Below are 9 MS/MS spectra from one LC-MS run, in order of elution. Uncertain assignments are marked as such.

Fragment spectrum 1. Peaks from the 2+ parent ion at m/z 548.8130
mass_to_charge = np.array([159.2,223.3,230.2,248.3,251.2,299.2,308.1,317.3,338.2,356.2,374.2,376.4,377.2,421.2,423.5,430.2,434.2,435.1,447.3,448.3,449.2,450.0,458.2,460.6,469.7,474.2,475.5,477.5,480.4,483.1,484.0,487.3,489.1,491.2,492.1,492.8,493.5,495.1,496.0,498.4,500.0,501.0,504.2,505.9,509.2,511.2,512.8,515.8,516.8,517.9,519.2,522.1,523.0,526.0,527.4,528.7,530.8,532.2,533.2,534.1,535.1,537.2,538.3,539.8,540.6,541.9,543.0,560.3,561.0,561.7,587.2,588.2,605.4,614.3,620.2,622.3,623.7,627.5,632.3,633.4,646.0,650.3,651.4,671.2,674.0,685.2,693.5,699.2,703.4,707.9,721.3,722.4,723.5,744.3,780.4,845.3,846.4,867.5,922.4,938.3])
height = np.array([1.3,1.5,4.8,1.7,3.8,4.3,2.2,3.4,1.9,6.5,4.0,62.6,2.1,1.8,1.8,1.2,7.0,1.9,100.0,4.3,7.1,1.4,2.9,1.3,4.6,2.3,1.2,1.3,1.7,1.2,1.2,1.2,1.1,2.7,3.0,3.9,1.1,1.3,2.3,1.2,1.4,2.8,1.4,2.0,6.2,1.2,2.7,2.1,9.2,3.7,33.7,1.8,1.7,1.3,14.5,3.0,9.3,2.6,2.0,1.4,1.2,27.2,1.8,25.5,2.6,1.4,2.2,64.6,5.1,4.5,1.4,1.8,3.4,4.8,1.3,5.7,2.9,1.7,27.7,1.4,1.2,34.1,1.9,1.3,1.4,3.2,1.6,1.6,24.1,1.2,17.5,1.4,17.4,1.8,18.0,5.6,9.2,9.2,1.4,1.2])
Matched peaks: 376.4 y(1) +K[+229.1629], 447.3 y(2) +A, 560.3 y(3) +L, 723.5 y(4) +Y, 780.4 y(5) +G, 867.5 y(6) +S, 434.2 y(6)²⁺, 230.2 b(3) +TGA, 317.3 b(4) +S, 374.2 b(5) +G, 537.2 b(6) +Y, 650.3 b(7) +L, 721.3 b(8) +A, 299.2 b(4)-H2O, 356.2 b(5)-H2O, 519.2 b(6)-H2O, 632.3 b(7)-H2O, 703.4 b(8)-H2O, 509.2 a(6), 622.3 a(7), 539.8 parent-H2O²⁺, 377.2 y(1) M+1, 448.3 y(2) M+1, 538.3 b(6) M+1, 633.4 b(7)-H2O M+1, 651.4 b(7) M+1, 722.4 b(8) M+1
Proposed sequence: TGASGYLAK[+229.1629] - 99%

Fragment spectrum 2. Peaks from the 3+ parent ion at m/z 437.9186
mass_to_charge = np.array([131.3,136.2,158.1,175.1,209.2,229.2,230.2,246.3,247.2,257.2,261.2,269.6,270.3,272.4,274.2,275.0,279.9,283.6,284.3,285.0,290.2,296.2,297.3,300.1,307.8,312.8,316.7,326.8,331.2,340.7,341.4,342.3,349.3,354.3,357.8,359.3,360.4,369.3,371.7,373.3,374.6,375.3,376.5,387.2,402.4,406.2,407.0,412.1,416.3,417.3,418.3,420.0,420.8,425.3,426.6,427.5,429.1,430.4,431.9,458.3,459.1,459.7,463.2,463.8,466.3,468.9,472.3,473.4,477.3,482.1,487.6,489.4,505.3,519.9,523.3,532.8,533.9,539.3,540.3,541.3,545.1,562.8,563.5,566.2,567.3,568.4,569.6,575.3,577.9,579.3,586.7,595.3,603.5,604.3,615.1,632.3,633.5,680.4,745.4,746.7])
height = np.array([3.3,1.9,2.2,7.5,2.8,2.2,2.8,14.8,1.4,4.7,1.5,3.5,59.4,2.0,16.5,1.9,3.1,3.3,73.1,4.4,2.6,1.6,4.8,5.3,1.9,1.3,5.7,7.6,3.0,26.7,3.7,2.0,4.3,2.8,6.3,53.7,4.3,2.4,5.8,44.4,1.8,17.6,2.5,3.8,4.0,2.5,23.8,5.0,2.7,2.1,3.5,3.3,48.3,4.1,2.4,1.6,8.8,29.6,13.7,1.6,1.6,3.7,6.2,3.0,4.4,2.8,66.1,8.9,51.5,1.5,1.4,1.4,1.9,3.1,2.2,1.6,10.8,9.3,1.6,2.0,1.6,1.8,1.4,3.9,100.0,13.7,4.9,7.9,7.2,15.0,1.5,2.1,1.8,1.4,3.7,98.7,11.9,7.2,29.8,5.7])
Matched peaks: 175.1 y(1) +R, 246.3 y(2) +A, 359.3 y(3) +L, 472.3 y(4) +I, 632.3 y(5) +C[+57.0215], 316.7 y(5)²⁺, 745.4 y(6) +L, 373.3 y(6)²⁺, 430.4 b(2) +[+229.1629]-Q[+0.9840]A, 567.3 b(3) +H, 284.3 b(3)²⁺, 680.4 b(4) +L, 340.7 b(4)²⁺, 420.8 b(5)²⁺ +C[+57.0215], 533.9 b(7)²⁺ +IL, 331.2 a(1), 539.3 a(3), 477.3 y(8)²⁺ or b(6)²⁺, 360.4 y(3) M+1, 473.4 y(4) M+1, 568.4 b(3) M+1, 633.5 y(5) M+1
Proposed sequence: [+229.1629]-Q[+0.9840]AHLC[+57.0215]ILAR - 98%

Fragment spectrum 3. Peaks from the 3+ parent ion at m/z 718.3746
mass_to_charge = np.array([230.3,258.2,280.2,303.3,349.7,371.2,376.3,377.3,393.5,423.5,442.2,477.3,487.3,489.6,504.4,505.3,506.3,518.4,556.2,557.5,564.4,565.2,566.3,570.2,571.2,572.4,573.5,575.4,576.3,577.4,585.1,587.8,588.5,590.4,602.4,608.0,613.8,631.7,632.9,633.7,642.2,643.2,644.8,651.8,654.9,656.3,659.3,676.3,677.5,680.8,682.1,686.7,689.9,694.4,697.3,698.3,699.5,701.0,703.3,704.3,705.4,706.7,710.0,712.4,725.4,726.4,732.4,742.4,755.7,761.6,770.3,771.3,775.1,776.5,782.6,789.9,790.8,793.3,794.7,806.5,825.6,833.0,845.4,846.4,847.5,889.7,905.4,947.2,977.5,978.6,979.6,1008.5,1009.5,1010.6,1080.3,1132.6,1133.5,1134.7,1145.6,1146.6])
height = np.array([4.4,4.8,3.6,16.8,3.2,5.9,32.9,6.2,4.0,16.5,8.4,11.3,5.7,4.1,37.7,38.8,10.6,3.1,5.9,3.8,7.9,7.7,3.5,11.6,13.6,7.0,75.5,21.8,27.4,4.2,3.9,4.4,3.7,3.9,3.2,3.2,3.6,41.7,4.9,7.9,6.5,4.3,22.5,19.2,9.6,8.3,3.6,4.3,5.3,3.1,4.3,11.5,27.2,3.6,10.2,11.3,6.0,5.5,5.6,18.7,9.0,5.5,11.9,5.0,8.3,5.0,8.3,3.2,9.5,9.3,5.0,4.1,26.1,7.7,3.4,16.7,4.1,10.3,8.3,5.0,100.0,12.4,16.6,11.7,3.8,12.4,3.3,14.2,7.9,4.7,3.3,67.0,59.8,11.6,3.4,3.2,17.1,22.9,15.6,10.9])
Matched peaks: 376.3 y(1) +K[+229.1629], 504.4 y(2) +Q, 575.4 y(3) +A, 704.3 y(4) +Q[+0.9840], 1145.6 y(8), 573.5 y(8)²⁺, 654.9 y(9)²⁺ +Y, 570.2 b(3) +[+229.1629]-EPN, 698.3 b(4) +Q, 845.4 b(5) +F, 1008.5 b(6) +Y, 689.9 b(9)²⁺ +PC[+57.0215]L, 725.4 b(10)²⁺ +A, 789.9 b(11)²⁺ +Q[+0.9840], 825.6 b(12)²⁺ +A, 487.3 y(2)-NH3, 889.7 b(13)²⁺ or y(13)-NH3²⁺, 377.3 y(1) M+1, 699.5 b(4) M+1, 705.4 y(4) M+1, 1146.6 y(8) M+1
Proposed sequence: [+229.1629]-EPNQFYPC[+57.0215]LAQ[+0.9840]AQK[+229.1629] - 98%

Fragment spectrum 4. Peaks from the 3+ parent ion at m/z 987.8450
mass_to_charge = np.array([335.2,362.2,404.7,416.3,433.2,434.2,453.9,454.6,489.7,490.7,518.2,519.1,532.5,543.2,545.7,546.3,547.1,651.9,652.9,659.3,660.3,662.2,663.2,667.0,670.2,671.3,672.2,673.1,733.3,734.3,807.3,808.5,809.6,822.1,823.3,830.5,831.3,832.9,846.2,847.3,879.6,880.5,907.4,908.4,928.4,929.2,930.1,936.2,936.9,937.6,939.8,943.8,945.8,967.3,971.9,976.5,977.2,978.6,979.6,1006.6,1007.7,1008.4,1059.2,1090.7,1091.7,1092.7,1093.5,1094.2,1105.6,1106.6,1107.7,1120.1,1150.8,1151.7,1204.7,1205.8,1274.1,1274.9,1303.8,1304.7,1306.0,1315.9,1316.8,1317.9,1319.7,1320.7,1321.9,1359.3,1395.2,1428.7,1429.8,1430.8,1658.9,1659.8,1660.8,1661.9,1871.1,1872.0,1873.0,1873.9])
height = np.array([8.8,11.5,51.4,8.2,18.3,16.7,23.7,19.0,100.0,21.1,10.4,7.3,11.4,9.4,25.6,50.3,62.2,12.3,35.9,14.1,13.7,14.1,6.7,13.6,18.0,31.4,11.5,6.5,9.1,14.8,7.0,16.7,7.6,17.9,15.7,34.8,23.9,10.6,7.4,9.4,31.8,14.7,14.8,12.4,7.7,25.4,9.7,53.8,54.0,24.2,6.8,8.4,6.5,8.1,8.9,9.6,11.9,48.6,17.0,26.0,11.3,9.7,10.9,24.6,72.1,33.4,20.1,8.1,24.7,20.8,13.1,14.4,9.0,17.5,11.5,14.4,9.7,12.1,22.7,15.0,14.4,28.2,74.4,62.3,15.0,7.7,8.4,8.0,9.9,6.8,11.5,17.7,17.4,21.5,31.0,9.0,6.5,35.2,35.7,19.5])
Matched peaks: 416.3 y(4), 733.3 y(7) +AMD, 1006.6 y(9) +C[+57.0215]L, 1105.6 y(10) +V, 1204.7 y(11) +V, 1319.7 y(12) +D, 1658.9 y(15) +PNQ, 1871.1 y(17) +PD, 936.2 y(17)²⁺, 807.3 y(22)³⁺, 671.3 b(4), 808.5 b(5) +H, 404.7 b(5)²⁺, 454.6 b(6)²⁺ +V, 489.7 b(7)²⁺ +A, 1091.7 b(8) +L, 546.3 b(8)²⁺, 1303.8 b(10) +PD, 822.1 b(13)²⁺ +PNQ, 879.6 b(14)²⁺ +D, 929.2 b(15)²⁺ +V, 1150.8 b(19)²⁺, 1429.8 y(13)-H2O, 978.6 b(7) or b(16)²⁺, 672.2 b(4) M+1, 809.6 b(5) M+1, 1007.7 y(9) M+1, 1092.7 b(8) M+1, 1106.6 y(10) M+1, 1304.7 b(10) M+1, 1320.7 y(12) M+1, 1659.8 y(15) M+1
Proposed sequence: [+229.1629]-LQ[+0.9840]AQHVALPDPNQDVVC[+57.0215]LAMDAVAR - 75%; or [+229.1629]-LQAQ[+0.9840]HVALPDPNQDVVC[+57.0215]LAMDAVAR - 15%

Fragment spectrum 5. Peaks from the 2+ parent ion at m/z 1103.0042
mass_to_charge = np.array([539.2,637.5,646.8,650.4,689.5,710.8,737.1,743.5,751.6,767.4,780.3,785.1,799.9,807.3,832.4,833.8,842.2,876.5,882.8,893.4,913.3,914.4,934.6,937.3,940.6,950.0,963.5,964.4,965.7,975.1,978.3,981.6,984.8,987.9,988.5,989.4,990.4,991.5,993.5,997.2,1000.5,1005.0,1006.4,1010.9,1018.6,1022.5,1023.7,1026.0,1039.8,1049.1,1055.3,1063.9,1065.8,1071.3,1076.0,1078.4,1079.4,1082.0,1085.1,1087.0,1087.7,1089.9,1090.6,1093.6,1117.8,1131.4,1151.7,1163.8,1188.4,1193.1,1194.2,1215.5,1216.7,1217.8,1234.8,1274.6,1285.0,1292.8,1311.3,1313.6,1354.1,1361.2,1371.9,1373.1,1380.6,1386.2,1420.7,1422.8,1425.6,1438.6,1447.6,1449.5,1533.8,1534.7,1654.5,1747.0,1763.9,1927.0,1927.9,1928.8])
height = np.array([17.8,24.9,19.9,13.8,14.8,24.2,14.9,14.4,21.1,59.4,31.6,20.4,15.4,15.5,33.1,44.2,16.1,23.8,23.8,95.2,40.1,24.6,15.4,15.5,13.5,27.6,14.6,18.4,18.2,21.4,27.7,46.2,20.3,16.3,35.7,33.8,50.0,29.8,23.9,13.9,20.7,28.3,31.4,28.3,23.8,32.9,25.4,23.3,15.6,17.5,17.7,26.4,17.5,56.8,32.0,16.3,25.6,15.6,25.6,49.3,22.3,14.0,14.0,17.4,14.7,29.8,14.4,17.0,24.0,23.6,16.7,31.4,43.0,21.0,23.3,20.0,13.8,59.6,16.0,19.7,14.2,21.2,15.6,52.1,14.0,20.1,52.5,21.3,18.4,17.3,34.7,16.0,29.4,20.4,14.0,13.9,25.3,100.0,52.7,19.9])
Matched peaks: 913.3 y(7), 1425.6 y(12), 780.3 b(4), 893.4 b(5) +I, 1079.4 b(7) +GE, 1292.8 b(9) +NV, 1420.7 b(10) +Q, 1533.8 b(11) +L, 1763.9 b(13) +DD, 1927.0 b(14) +Y, 539.2 y(4)-H2O, 876.5 b(5)-NH3, 1274.6 b(9)-H2O, 914.4 y(7) M+1, 1534.7 b(11) M+1, 1927.9 b(14) M+1
Proposed sequence: [+229.1629]-ENFC[+57.0215]IGENVQLDDYPY - 99%

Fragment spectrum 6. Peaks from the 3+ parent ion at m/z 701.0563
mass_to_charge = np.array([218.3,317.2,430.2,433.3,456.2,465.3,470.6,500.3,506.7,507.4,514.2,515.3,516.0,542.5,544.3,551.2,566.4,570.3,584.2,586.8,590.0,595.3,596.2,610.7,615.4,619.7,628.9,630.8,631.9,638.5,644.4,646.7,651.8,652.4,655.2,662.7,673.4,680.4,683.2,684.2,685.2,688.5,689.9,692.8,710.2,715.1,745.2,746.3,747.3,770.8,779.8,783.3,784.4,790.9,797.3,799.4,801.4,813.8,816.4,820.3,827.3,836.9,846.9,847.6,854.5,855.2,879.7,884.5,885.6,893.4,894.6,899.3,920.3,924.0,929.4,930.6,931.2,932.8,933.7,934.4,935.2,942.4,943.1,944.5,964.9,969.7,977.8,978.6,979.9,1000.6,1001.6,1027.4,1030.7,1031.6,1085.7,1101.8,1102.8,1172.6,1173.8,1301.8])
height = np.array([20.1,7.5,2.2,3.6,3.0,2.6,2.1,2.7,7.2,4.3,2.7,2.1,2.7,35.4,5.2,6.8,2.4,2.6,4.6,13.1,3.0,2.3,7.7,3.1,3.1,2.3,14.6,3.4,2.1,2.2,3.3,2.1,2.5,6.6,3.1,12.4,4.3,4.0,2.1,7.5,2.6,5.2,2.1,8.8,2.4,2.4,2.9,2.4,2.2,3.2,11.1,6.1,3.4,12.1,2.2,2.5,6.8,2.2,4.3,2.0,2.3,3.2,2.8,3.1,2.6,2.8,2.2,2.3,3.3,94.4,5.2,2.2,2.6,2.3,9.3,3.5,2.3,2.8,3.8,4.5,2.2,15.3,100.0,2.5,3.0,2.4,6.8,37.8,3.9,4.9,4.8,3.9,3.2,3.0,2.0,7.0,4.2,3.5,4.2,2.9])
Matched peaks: 218.3 y(2) +AQ, 317.2 y(3) +V, 430.2 y(4) +L, 544.3 y(5) +N, 673.4 y(6) +E, 801.4 y(7) +Q, 929.4 y(8) +Q, 1000.6 y(9) +A, 644.4 b(4), 816.4 b(6) +TA, 1030.7 b(8) +LT, 1101.8 b(9) +A, 586.8 b(10)²⁺ +A, 779.8 b(13)²⁺ +QQE, 893.4 b(15)²⁺ +NL, 942.4 b(16)²⁺ +V, 542.5 b(9)-H2O²⁺, 930.6 y(8) M+1, 1102.8 b(9) M+1
Proposed sequence: [+229.1629]-AMVLTALTAAQQENLVAQ - 90%

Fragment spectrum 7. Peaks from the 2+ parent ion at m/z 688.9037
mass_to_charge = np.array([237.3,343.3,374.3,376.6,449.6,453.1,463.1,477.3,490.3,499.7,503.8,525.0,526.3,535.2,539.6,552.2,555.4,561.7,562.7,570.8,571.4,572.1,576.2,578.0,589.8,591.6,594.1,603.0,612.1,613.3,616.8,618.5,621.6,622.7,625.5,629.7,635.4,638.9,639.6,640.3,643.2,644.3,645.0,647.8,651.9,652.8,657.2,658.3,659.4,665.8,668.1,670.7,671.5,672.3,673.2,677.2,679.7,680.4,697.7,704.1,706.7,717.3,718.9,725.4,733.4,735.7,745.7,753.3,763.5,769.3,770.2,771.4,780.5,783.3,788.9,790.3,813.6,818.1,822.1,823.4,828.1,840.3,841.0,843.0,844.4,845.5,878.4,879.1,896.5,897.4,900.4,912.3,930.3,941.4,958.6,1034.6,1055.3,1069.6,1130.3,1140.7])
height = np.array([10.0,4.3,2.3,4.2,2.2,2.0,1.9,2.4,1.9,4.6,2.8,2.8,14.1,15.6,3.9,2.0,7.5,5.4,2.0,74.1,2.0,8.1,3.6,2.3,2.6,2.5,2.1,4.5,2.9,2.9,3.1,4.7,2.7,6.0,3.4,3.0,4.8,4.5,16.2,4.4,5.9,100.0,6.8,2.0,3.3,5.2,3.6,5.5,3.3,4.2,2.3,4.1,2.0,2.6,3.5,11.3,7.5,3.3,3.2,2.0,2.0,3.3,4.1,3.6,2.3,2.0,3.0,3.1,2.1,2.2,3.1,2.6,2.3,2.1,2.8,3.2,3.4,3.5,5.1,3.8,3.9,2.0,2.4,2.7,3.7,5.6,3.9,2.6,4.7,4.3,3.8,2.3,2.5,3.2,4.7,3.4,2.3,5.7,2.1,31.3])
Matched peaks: 237.3 y(2) +FA, 1034.6 y(11), 343.3 b(1) +[+229.1629]-I, 555.4 b(3) +LV, 725.4 b(5) +GL, 1069.6 b(9), 1140.7 b(10) +A
Proposed sequence: [+229.1629]-ILVGLGDTAAFA - 80%; or something else - 20%

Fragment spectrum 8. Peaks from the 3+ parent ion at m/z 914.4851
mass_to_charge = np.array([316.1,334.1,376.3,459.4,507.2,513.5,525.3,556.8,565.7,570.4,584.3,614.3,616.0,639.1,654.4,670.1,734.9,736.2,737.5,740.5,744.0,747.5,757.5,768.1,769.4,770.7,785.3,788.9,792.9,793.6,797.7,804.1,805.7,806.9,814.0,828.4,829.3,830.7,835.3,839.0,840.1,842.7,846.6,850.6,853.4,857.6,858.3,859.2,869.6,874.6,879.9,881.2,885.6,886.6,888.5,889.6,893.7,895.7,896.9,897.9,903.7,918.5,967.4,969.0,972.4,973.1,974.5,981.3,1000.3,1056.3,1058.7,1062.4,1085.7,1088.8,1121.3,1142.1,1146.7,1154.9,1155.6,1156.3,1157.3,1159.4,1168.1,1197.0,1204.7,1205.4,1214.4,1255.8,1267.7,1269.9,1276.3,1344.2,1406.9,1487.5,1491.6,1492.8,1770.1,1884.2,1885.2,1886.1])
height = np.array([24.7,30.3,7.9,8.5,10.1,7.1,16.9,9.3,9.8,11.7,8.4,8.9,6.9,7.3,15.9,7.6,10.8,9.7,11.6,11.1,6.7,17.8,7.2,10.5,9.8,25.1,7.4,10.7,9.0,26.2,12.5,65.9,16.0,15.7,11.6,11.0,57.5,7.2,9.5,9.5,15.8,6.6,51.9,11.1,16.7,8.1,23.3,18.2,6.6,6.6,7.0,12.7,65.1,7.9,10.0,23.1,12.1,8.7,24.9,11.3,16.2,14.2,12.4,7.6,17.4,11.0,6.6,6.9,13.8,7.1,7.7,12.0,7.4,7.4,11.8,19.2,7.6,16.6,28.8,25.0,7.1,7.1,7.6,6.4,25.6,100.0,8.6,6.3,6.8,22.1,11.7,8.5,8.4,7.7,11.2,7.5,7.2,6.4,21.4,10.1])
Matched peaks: 334.1 y(2) +EW, 858.3 y(7), 972.4 y(8) +N, 1085.7 y(9) +L, 1156.3 y(10) +A, 513.5 b(3) +[+229.1629]-VLA, 584.3 b(4) +A, 747.5 b(5) +Y, 804.1 b(6) +G, 744.0 b(13)²⁺, 793.6 b(14)²⁺ +V, 829.3 b(15)²⁺ +A, 1770.1 b(16) +L, 885.6 b(16)²⁺, 1155.6 b(21)²⁺, 1204.7 b(22)²⁺ +V, 316.1 y(2)-H2O, 614.3 y(5)-H2O, 734.9 b(13)-H2O²⁺, 889.6 a(7), 1157.3 y(10) M+1
Proposed sequence: [+229.1629]-VLAAYGLPGGQTEVALNPEQAVEW - 90%

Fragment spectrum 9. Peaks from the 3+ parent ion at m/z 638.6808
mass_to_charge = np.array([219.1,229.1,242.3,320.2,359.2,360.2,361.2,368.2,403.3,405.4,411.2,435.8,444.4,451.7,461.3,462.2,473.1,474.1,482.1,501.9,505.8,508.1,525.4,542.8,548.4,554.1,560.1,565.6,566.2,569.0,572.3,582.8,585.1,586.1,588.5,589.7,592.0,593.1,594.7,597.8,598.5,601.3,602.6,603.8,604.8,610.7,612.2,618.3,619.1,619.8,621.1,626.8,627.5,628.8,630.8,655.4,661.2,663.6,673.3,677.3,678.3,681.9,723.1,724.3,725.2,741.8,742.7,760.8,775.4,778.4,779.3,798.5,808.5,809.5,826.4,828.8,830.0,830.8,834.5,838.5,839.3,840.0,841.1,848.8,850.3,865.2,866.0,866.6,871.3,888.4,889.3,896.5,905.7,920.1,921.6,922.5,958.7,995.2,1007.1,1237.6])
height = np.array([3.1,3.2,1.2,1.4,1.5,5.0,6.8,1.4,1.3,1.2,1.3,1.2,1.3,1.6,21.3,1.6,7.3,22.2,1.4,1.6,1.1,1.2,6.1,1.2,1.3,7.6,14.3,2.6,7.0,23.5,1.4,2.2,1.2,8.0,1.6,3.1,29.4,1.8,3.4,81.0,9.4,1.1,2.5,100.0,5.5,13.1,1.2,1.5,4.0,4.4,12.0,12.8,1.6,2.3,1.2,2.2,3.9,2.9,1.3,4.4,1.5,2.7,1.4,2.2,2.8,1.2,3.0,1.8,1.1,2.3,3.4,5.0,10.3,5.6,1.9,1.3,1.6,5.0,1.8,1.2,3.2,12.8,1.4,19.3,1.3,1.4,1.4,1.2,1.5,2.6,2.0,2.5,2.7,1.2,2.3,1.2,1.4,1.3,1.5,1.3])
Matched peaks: 219.1 y(2) +IS, 677.3 y(6), 778.4 y(7) +T, 361.2 b(1) +[+229.1629]-M, 661.2 b(5), 808.5 b(6) +F, 921.6 b(7) +L, 461.3 b(7)²⁺, 525.4 b(8)²⁺ +Q, 569.0 b(9)²⁺ +S, 724.3 b(12)²⁺ +TPI, 848.8 b(14)²⁺ +FT, 560.1 b(9)-H2O²⁺, 610.7 b(10)-H2O²⁺, 678.3 y(6) M+1, 809.5 b(6) M+1, 922.5 b(7) M+1
Proposed sequence: [+229.1629]-MTAAGFLQSTPIFTIS - 90%

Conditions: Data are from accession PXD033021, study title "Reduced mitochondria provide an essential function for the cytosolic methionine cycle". Source organism: Paratrimastix pyriformis. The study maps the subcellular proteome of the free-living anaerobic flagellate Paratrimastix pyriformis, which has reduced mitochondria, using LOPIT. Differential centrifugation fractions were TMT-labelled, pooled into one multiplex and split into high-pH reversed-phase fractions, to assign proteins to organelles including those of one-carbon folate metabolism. Protein digestion was performed with trypsin. Acquisition: CID on Orbitrap Fusion. Expect fragment mass errors of up to 0.5 m/z.